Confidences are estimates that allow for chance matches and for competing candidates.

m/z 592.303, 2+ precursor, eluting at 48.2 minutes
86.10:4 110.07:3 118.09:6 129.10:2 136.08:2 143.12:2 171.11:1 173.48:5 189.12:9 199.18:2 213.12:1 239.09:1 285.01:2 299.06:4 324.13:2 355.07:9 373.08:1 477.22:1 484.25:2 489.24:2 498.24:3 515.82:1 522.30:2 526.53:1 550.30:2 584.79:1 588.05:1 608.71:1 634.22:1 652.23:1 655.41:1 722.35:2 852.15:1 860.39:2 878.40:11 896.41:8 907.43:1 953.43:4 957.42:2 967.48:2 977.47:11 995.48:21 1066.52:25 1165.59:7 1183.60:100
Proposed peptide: ILGEHGDSSVAV [very high, 99%]
Modifications: none; Calculated mass: 1182.5881 Da; Intensity explained: 79%; Bonds covered: 6 of 11; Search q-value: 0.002; Protein: L-lactate dehydrogenase B chain (LDHB, P07195); Position in protein: 190-201; Residues whose order the peaks leave open: G3-H5, G6-D7
Matched peaks: {"imm. L/I": 86.10, "imm. H": 110.07, "y1": 118.09, "y2-H2O": 171.11, "y2": 189.12, "a2": 199.18, "GEH internal": 324.13, "b10-H2O 2+": 489.24, "b10 2+": 498.24, "a5": 522.30, "b5": 550.30, "b7": 722.35, "b9-H2O": 878.40, "b9": 896.41, "y10": 957.42, "a10": 967.48, "b10-H2O": 977.47, "b10": 995.48, "b11": 1066.52, "prec": 1183.60}

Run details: The sample under study is from Homo sapiens. The sample: run type: fraction series; strain: SK-N-MC expressing HLA-A*02:01; material: cells; health: Ewing sarcoma; treatment: untreated; extract: HLA class I peptides (bb7.2 immunoprecipitation); fraction: 6. The peptides under study were measured in the absence of a protease digestion step. The spectra were recorded on Orbitrap Fusion.